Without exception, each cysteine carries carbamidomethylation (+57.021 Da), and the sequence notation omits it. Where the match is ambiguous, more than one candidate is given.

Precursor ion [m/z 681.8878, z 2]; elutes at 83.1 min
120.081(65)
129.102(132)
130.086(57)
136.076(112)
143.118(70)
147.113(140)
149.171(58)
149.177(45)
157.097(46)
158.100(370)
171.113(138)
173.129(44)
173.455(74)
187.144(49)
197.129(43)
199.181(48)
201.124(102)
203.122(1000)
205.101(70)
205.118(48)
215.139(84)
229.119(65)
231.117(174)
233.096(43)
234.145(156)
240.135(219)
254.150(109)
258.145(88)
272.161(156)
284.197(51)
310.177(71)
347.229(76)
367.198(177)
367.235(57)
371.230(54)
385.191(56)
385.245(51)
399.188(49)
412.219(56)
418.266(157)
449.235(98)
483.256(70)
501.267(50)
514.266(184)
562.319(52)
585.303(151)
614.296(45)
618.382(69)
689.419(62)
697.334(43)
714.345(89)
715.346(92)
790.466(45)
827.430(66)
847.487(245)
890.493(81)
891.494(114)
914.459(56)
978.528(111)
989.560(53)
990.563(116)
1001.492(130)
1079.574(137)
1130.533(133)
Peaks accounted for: 129.102 y(1)-H2O; 130.086 y(1)-NH3; 143.118 a(2); 147.113 y(1); 171.113 b(2); 234.145 y(2); 254.150 int. GIT-H2O; 272.161 int. GIT; 284.197 b(3); 347.229 y(3); 367.235 b(4)-H2O; 385.245 b(4); 418.266 y(4); 618.382 y(6); 689.419 y(7); 790.466 y(8); 847.487 y(9); 978.528 y(10); 1079.574 y(11)
Peptide: IGITMGTATVAISK - 99%
Theoretical neutral mass: 1361.7588 Da
Matched intensity: 29%
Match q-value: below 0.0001
Source protein: Transcriptional regulator, MarR family (HMPREF0397_0330, D5RAU5)
Organism: Fusobacterium nucleatum
Observed mass: 1361.761 Da
Looks chimeric with: GSLIVGGTLIGGSTK (2+), giving 258.145 b(3); 371.230 b(4); 449.235 y(5); 562.319 y(6); 890.493 y(10); 989.560 y(11)

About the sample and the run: Sample origin: Fusobacterium nucleatum subsp. nucleatum ATCC 23726. Recorded for this sample: strain: ATCC 23726; material: cells; genome: NZ_CP028109.1. Digested with trypsin. Spectra were acquired by HCD fragmentation; the instrument was Orbitrap Fusion.